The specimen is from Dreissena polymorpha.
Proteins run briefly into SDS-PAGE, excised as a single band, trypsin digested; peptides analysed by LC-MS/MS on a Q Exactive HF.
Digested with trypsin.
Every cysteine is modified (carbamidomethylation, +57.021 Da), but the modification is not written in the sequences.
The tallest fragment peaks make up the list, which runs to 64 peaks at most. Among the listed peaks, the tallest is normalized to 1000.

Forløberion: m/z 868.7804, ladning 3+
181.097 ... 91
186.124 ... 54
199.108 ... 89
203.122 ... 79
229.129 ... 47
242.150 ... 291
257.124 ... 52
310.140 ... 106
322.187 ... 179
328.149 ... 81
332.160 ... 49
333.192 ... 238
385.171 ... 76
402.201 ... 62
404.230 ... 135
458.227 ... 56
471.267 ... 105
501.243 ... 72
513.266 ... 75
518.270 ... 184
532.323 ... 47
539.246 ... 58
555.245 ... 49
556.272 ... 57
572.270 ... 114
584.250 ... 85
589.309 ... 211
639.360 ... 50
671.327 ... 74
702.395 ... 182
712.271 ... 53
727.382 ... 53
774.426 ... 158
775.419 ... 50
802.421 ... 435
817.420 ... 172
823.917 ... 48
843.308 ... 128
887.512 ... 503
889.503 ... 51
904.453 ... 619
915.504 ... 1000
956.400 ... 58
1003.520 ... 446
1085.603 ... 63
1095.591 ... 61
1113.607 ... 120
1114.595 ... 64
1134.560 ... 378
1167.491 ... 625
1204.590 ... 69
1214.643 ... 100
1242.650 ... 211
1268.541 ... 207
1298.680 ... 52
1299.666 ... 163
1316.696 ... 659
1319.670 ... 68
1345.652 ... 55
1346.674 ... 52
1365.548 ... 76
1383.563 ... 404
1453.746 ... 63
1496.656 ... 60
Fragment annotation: 333.192 (y2), 404.230 (y3), 518.270 (y4), 589.309 (y5), 702.395 (y6), 817.420 (y7), 904.453 (y8), 1003.520 (y9), 1134.560 (y10), 471.267 (b4), 639.360 (b6), 802.421 (b7), 915.504 (b8), 1113.607 (b10), 1242.650 (b11), 1299.666 (b12), 501.243 (y4-NH3), 1345.652 (y12-NH3), 1095.591 (b10-H2O), 1453.746 (b13-NH3), 727.382 (b13-NH3(2+)), 774.426 (a7), 887.512 (a8), 181.097 (PT-H2O internal), 199.108 (PT internal), 229.129 (GK(+43.01) internal), 257.124 (ANA internal), 310.140 (PTE-H2O internal), 328.149 (PTE internal), 332.160 (PAY internal), 385.171 (PTEG internal), 556.272 (PTEGK(+43.01) internal)
Call: LSNRPAYLPTEGK(+43.01)MVSDIANAWK - 0.90
Molecular formula: C115H182N32O35S
Bonds covered: 16 of 22
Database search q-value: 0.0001
Neutral mass: 2603.319 Da